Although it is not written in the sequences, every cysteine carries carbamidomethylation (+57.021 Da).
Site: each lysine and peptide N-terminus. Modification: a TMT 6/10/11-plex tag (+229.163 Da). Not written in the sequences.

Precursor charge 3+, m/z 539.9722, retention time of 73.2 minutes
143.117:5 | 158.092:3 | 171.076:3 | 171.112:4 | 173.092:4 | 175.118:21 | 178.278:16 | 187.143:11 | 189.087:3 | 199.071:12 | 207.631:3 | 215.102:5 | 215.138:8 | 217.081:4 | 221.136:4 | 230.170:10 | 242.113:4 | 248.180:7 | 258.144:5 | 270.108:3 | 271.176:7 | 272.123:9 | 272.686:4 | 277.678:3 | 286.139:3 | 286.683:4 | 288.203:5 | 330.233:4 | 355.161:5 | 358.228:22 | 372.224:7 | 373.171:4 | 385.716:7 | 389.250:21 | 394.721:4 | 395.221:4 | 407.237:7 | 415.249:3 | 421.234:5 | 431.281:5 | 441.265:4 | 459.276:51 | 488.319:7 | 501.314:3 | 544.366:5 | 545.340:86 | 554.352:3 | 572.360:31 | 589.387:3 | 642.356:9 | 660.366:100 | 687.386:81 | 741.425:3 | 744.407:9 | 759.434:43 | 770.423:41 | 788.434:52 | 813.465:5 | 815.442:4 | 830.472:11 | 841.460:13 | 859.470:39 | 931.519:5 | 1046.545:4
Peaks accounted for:
int. AV-CO 143.117
y1-NH3 158.092
int. AV 171.112
int. TA 173.092
y1 175.118
int. TL-CO 187.143
int. DT-CO 189.087
int. DT-H2O 199.071
int. VD 215.102
int. TL 215.138
int. DT 217.081
intact tag 230.170
int. GVT 258.144
y2-NH3 271.176
int. VDG 272.123
int. AVD 286.139
y2 288.203
a1 330.233
b1 358.228
y3-NH3 372.224
int. DGVT 373.171
y3 389.250
a2 431.281
b2-H2O 441.265
b2 459.276
y4 488.319
a3 544.366
y5 545.340
b3-H2O 554.352
b3 572.360
y6-H2O 642.356
y6 660.366
b4 687.386
y7-H2O 741.425
y7 759.434
b5-H2O 770.423
b5 788.434
y8 830.472
b6-H2O 841.460
b6 859.470
y9 931.519
y10 1046.545
What it could be:
- QTLDTAVDGVTIR | 0.99
Modifications: only the fixed ones
Elemental formula: C66[13C]4H121N18[15N]O24
Precursor error: +0.7 ppm
Cleavages seen: 12 of 12
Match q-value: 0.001
Protein: Inter-alpha-trypsin inhibitor heavy chain H1 (ITIH1, A0A8I3Q1V1)
Residues whose order the peaks leave open: none

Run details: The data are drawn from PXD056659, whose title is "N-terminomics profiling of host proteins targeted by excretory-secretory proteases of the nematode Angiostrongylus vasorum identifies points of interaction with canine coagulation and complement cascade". Organisms in this study: Canis lupus familiaris and Angiostrongylus vasorum. Sample conditions: material: serum; health: healthy; tmt channels: Angiostrongylus vasorum ESP-treated and PBS control, 5 dogs each; extract: post-polymer N-terminal peptides (TAILS). The proteins had been digested by trypsin. The instrument in this experiment was Orbitrap Fusion Lumos; ions were fragmented by HCD.